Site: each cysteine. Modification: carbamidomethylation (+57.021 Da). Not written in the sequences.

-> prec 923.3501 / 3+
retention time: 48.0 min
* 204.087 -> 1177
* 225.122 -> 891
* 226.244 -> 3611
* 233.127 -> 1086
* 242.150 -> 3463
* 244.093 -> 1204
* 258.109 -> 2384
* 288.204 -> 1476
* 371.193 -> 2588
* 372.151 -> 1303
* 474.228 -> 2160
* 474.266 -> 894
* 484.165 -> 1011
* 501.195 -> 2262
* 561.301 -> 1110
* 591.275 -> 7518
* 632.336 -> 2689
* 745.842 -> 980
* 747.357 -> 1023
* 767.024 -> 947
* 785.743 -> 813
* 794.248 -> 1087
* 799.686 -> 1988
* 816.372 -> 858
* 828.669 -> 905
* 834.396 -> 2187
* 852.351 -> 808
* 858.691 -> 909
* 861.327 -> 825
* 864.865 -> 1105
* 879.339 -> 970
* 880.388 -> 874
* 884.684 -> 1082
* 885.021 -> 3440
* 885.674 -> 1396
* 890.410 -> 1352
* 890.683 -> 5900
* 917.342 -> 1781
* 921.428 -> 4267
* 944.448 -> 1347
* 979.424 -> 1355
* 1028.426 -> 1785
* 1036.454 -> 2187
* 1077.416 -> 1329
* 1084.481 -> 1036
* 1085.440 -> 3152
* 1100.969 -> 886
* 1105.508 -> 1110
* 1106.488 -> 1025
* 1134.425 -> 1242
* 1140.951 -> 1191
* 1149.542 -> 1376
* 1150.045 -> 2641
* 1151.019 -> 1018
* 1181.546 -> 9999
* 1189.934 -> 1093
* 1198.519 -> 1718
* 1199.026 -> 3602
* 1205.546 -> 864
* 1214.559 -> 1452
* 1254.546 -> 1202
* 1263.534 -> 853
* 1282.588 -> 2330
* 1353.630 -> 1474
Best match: ADANENS[+79.9663]EES[+79.9663]AHATPYSSDASGEIR - 99%
Monoisotopic mass: 2767.0284 Da | Intensity explained: 55% | Backbone bonds with an ion: 18 of 24 | Observed mass: 2767.028 Da | Residues the ladder does not order: A1-D2, S7-E9, S10-A11, G22-E23, I24-R25
Marked peaks:
* 204.087 -> 1177 = ?
* 225.122 -> 891 = ?
* 226.244 -> 3611 = ?
* 233.127 -> 1086 = ?
* 242.150 -> 3463 = ?
* 244.093 -> 1204 = internal NE
* 258.109 -> 2384 = b3
* 288.204 -> 1476 = y2
* 371.193 -> 2588 = ?
* 372.151 -> 1303 = b4
* 474.228 -> 2160 = ?
* 474.266 -> 894 = y4
* 484.165 -> 1011 = b5-NH3
* 501.195 -> 2262 = b5
* 561.301 -> 1110 = y5
* 591.275 -> 7518 = y11^2+
* 632.336 -> 2689 = y6
* 745.842 -> 980 = y14^2+
* 747.357 -> 1023 = y7
* 767.024 -> 947 = ?
* 785.743 -> 813 = b14-NH3^2+
* 794.248 -> 1087 = b14^2+
* 799.686 -> 1988 = ?
* 816.372 -> 858 = ?
* 828.669 -> 905 = ?
* 834.396 -> 2187 = y8
* 852.351 -> 808 = ?
* 858.691 -> 909 = ?
* 861.327 -> 825 = y23^3+
* 864.865 -> 1105 = y16^2+
* 879.339 -> 970 = ?
* 880.388 -> 874 = y17-H3PO4^2+
* 884.684 -> 1082 = ?
* 885.021 -> 3440 = ?
* 885.674 -> 1396 = ?
* 890.410 -> 1352 = ?
* 890.683 -> 5900 = p-H3PO4^3+
* 917.342 -> 1781 = p-H2O^3+
* 921.428 -> 4267 = y9
* 944.448 -> 1347 = ?
* 979.424 -> 1355 = ?
* 1028.426 -> 1785 = y19-H3PO4^2+
* 1036.454 -> 2187 = ?
* 1077.416 -> 1329 = y19^2+
* 1084.481 -> 1036 = y10
* 1085.440 -> 3152 = y20-H3PO4^2+
* 1100.969 -> 886 = ?
* 1105.508 -> 1110 = ?
* 1106.488 -> 1025 = ?
* 1134.425 -> 1242 = y20^2+
* 1140.951 -> 1191 = ?
* 1149.542 -> 1376 = ?
* 1150.045 -> 2641 = ?
* 1151.019 -> 1018 = ?
* 1181.546 -> 9999 = y11
* 1189.934 -> 1093 = y21-H2O^2+
* 1198.519 -> 1718 = ?
* 1199.026 -> 3602 = ?
* 1205.546 -> 864 = ?
* 1214.559 -> 1452 = ?
* 1254.546 -> 1202 = ?
* 1263.534 -> 853 = ?
* 1282.588 -> 2330 = y12
* 1353.630 -> 1474 = y13

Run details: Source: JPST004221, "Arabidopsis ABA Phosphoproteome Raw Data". Material from Arabidopsis thaliana was analysed. Recorded for this sample: strain: Col-0; genotype: wild type; material: shoot; treatment: abscisic acid (ABA); dose: 50 µM; time: 90 min; extract: phosphopeptide enrichment (HAMMOC). Enzyme used for proteolysis: trypsin. Peptides were fragmented with HCD and the spectra were recorded on Q Exactive.